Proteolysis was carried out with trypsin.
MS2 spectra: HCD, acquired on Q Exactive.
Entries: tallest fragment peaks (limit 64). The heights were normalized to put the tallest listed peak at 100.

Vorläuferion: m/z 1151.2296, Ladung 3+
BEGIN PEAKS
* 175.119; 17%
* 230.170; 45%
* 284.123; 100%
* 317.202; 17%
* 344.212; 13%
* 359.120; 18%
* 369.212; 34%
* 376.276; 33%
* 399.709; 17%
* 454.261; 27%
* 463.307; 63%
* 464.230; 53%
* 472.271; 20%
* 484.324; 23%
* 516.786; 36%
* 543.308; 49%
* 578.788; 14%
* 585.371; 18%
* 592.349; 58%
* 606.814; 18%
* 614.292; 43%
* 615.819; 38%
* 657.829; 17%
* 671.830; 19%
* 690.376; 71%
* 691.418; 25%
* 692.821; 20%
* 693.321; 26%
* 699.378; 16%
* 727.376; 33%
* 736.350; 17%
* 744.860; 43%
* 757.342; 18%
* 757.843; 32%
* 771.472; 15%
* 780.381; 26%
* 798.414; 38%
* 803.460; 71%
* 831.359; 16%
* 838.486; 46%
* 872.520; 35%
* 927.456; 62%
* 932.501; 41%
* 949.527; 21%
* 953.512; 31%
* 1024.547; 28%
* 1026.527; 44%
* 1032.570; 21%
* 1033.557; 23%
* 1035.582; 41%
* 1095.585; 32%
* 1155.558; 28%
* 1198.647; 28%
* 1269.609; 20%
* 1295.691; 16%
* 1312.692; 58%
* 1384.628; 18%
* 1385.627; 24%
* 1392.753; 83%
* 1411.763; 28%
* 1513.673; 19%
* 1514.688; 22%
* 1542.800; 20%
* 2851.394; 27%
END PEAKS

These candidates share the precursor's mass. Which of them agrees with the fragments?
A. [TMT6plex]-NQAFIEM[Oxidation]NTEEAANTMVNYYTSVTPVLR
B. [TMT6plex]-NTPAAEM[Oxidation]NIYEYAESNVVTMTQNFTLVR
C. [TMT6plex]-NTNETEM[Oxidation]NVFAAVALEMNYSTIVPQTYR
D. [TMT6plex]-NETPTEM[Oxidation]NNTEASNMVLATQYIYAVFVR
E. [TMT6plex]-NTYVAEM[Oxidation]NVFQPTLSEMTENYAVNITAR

A = [TMT6plex]-NQAFIEM[Oxidation]NTEEAANTMVNYYTSVTPVLR.

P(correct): 0.95
Ions assigned: 175.119 [y1]; 230.170 [tag ion]; 344.212 [b1]; 454.261 [b2-H2O]; 472.271 [b2]; 484.324 [y4]; 543.308 [b3]; 585.371 [y5]; 690.376 [b4]; 771.472 [y7]; 803.460 [b5]; 872.520 [y8]; 932.501 [b6]; 1035.582 [y9]; 1198.647 [y10]; 1312.692 [y11]; 1411.763 [y12]; 1542.800 [y13]